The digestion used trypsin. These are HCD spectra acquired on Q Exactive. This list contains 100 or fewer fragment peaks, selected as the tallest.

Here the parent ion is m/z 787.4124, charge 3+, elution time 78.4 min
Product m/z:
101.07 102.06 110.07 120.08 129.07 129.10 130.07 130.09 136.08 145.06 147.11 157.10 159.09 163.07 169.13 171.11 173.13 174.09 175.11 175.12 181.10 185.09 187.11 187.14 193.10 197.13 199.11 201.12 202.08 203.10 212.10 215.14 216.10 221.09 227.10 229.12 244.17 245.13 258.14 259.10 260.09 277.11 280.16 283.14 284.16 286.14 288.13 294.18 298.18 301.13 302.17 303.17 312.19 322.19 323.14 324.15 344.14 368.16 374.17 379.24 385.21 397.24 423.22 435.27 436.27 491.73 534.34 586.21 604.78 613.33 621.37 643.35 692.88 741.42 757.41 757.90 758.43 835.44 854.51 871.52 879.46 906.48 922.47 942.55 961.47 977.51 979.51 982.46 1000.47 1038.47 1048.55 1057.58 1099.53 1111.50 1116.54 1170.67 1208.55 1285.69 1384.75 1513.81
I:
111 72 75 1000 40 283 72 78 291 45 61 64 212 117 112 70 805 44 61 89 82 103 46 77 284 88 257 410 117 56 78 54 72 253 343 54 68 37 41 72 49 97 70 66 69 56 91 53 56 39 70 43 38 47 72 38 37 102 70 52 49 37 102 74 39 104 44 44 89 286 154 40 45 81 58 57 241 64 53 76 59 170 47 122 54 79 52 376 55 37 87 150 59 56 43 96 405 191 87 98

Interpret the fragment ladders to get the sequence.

A precursor at m/z 787.4124 with charge 3+ means a neutral mass of 2359.215 Da.

y-ion ladder, read starting at the C-terminus, from H2O plus a proton (19.018):
y1 175.12: +156.10 = R
y2 322.19: +147.07 = F
y3 435.27: +113.08 = L/I
y4 534.34: +99.07 = V
y5 621.37: +87.03 = S
y6 758.43: +137.06 = H
y7 871.52: +113.09 = L/I
y8 942.55: +71.03 = A
y9 1057.58: +115.03 = D
y10 1170.67: +113.09 = L/I
y11 1285.69: +115.02 = D
y12 1384.75: +99.06 = V
y13 1513.81: +129.06 = E
Last y ion to whole peptide (MH+): 846.41 = a gap (residues unknown)

b ions read from the N-terminal end; the starting point is a proton (1.007):
b2 201.12: +200.11 = a gap consistent with L/I + S, or T + V
b3 302.17: +101.05 = T

The complement of y 1513.81 lies 545.25 from b 302.17: a gap (residues unknown)

Sequence with mass gaps: [200.11]T[545.25]EVDLDALHSVLFR. L stands for leucine or isoleucine, which have the same mass.

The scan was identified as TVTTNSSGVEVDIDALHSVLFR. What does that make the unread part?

200.11 = TV (calculated 200.116)
545.25 = TNSSGV (calculated 545.245)
The whole peptide comes to 2359.202 Da, against 2359.215 measured.

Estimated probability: 0.90
Labelled peaks: 102.06: Imm-E | 110.07: Imm-H | 120.08: Imm-F | 173.13: a2 | 175.12: y1 | 201.12: b2 | 284.16: b3-H2O | 286.14: int(GVE) | 302.17: b3 | 322.19: y2 | 344.14: int(EVD) | 385.21: b4-H2O | 435.27: y3 | 436.27: y7++ | 534.34: y4 | 621.37: y5 | 643.35: y11++ | 692.88: y12++ | 757.41: y13++ | 758.43: y6 | 835.44: y15++ | 871.52: y7 | 922.47: y17++ | 942.55: y8 | 979.51: y18++ | 1057.58: y9 | 1170.67: y10 | 1285.69: y11 | 1384.75: y12 | 1513.81: y13